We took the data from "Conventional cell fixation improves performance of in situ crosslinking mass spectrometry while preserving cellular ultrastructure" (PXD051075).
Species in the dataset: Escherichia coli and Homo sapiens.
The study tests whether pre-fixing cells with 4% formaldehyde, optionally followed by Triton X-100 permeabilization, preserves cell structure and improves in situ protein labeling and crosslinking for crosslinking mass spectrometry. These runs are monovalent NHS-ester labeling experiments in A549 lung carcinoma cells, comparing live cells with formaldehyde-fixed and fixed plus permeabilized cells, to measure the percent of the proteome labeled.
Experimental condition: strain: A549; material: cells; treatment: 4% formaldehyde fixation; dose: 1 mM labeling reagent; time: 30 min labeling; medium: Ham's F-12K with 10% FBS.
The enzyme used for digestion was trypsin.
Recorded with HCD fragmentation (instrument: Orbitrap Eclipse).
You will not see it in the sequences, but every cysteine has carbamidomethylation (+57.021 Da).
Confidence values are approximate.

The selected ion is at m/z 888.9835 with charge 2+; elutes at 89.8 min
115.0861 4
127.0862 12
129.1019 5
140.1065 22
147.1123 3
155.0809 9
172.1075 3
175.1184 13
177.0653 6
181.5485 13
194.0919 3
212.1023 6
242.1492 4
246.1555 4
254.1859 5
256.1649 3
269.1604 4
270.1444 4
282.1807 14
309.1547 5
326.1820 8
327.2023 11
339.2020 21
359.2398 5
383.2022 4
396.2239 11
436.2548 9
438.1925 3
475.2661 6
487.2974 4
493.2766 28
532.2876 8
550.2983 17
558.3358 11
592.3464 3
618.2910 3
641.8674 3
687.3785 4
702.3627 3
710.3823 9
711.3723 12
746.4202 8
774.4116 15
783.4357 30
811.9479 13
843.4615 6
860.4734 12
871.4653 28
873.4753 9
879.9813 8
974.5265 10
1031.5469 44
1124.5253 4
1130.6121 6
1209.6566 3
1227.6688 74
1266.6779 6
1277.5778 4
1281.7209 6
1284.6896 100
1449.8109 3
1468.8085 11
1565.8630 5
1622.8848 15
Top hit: GPGPK[+56.0262]GPVGTVSEAQLAR
P(correct): 0.90
Alternatives: none in contention
Elemental formula: C77H129N23O25 | Precursor error: -0.3 ppm | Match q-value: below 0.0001 | From protein: Myoferlin (MYOF, Q9NZM1) | Position in protein: 163-180 | Taxon: Homo sapiens | Residues whose order the peaks leave open: none
Fragment annotation: 1284.6896: y13, 1227.6688: y12, 1031.5469: y10, 783.4357: y15 2+, 493.2766: b5, 339.2020: int(GPK[+56.0262]), 550.2983: b6, 1622.8848: y16, 774.4116: y7, 282.1807: int(PK[+56.0262]), 175.1184: y1, 811.9479: y16 2+, 860.4734: y17 2+, 127.0862: a2, 558.3358: y5, 1468.8085: y14, 396.2239: int(GPK[+56.0262]G), 974.5265: y9, 155.0809: b2, 873.4753: y8, 436.2548: int(PGPK[+56.0262]), 746.4202: b8, 532.2876: b6-H2O, 879.9813: prec-H2O 2+, 1130.6121: y11, 475.2661: b5-H2O, 212.1023: b3, 1266.6779: y13-H2O, 359.2398: y3, 1565.8630: y15, 309.1547: b4, 254.1859: int(PK[+56.0262]-CO), 246.1555: y2, 487.2974: y4, 242.1492: int(K[+56.0262]G), 687.3785: y6, 592.3464: int(PK[+56.0262]GPVG), 194.0919: b3-H2O, 1209.6566: y12-H2O